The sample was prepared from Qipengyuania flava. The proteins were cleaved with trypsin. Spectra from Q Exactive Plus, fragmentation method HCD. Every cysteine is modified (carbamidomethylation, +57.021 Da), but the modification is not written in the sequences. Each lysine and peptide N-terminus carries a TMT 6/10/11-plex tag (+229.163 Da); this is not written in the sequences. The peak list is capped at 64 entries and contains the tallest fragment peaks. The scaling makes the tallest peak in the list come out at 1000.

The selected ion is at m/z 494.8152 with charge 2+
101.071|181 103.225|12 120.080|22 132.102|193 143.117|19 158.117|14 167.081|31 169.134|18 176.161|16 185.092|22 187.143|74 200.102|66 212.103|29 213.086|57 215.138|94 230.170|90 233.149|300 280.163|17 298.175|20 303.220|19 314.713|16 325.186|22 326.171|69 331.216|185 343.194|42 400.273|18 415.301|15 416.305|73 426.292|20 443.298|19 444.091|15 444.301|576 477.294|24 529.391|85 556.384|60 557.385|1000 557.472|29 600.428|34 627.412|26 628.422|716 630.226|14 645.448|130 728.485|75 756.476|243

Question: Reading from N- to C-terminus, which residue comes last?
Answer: Residue: leucine or isoleucine (L/I).

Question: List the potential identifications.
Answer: TLLAQTL - 99%

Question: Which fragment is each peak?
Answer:
132.102	y1
233.149	y2
331.216	b1
444.301	b2
557.385	b3
628.422	b4
756.476	b5
215.138	y2-H2O
343.194	y3-H2O
426.292	b2-H2O
303.220	a1
416.305	a2
529.391	a3
600.428	a4
728.485	a5
200.102	int. AQ
101.071	imm(Q)
230.170	tag ion

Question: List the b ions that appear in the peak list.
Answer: b1, b2, b3, b4 and b5.

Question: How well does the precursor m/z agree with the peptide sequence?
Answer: By calculation the m/z is 494.8156, which means an error of -0.9 ppm.